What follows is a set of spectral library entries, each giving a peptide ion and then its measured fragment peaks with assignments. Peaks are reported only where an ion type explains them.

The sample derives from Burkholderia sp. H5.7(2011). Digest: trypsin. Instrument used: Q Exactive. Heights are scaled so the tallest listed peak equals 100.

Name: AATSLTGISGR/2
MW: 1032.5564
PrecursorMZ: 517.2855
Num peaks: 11
74.061 19 imm(T)
86.097 100 imm(L/I)
115.087 14 a2
143.082 28 b2
175.119 43 y1
319.175 13 y3
489.277 46 y5
590.324 81 y6
703.413 30 y7
790.444 36 y8
891.491 24 y9
Confidence in the match: 0.99